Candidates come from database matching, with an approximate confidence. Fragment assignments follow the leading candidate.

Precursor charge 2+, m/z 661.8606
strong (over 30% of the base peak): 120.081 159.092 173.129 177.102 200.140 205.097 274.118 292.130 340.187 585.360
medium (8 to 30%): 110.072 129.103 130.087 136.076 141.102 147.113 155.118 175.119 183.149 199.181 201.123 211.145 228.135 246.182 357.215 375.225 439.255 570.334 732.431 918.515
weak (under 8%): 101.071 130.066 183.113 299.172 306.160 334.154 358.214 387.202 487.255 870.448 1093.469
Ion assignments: imm F at 120.081; y1-H2O at 129.103; y1-NH3 at 130.087; y1 at 147.113; imm W at 159.092; int SI-CO at 173.129; a2 at 177.102; int SI-H2O at 183.113; int PI-CO at 183.149; int SI at 201.123; b2 at 205.097; int PI at 211.145; y2 at 246.182; b3-H2O at 274.118; b3 at 292.130; int WF-CO at 306.160; int WF at 334.154; int PIE at 340.187; y3-H2O at 357.215; int FPI at 358.214; y3 at 375.225; b4-H2O at 387.202; int PIEV at 439.255; int FPIE at 487.255; y5 at 585.360; y6 at 732.431; y7 at 918.515
Putative IDs:
1. GFSIWFPIEVK [99%]
Molecular formula: C67H95N13O15 | Precursor mass error: -0.3 ppm | Intensity explained: 81% | Bond coverage: 8 of 10 | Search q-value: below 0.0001 | Stretches of unproven order: G1-F2, P7-I8

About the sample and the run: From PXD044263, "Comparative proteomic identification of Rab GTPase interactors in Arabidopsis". Species of origin: Arabidopsis thaliana. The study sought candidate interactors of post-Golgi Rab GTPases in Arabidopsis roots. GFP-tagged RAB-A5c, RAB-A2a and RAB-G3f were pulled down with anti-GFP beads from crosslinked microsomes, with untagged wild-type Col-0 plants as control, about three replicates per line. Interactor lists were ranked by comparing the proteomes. Sample details: strain: Col-0; material: roots; treatment: naphthyl acetic acid; dose: 5 µM; time: 3 days after treatment (17 days growth); medium: 0.3x Murashige and Skoog, 1% sucrose, liquid; extract: anti-GFP co-immunoprecipitation of crosslinked microsomes. Proteolysis: trypsin. Acquired on Q Exactive.